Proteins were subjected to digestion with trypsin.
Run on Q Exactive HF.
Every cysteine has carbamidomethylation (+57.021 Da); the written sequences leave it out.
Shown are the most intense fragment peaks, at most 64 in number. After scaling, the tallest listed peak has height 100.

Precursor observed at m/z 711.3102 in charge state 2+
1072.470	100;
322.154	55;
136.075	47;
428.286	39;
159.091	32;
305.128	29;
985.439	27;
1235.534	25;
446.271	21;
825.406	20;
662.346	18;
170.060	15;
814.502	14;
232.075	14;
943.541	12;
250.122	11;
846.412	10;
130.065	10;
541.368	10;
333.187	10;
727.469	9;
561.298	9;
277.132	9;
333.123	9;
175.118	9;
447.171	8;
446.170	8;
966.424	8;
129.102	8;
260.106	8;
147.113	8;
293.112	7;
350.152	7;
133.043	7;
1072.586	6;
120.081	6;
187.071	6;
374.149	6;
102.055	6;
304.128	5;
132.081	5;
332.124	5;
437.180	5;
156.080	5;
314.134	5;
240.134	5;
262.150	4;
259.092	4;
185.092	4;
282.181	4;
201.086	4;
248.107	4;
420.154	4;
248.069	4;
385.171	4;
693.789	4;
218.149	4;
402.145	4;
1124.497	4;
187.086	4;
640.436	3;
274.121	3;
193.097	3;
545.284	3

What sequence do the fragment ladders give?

Since the precursor at m/z 711.3102 has charge 2+, its neutral mass is 1420.606 Da.

Series: y; read from: C-terminus; start: water plus a proton (19.018):
y1 175.118: +156.100 = R
y2 262.150: +87.032 = S
y3 333.187: +71.037 = A
y4 446.271: +113.084 = L/I
y5 561.298: +115.027 = D
y6 662.346: +101.048 = T
y7 825.406: +163.060 = Y
y8 985.439: +160.033 = C(+57.02)
y9 1072.470: +87.031 = S
y10 1235.534: +163.064 = Y
Subtracting the last y ion from MH+: 186.08 = W

b ions: N-terminus first, starting mass one proton (1.007):
b2 350.152: +349.145 = perhaps W + Y (order unknown)
b3 437.180: +87.028 = S

Match: WYSCYTDLASR, calculated mass 1420.608 Da. Caveat: nothing in these steps tells L from I.

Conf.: 0.99
Peak assignments: 133.043 = immonium C(cam); 136.075 = immonium Y; 159.091 = immonium W; 175.118 = y1; 248.069 = int. SC; 262.150 = y2; 322.154 = a2; 333.187 = y3; 350.152 = b2; 437.180 = b3; 446.271 = y4; 561.298 = y5; 662.346 = y6; 825.406 = y7; 985.439 = y8; 1072.470 = y9; 1235.534 = y10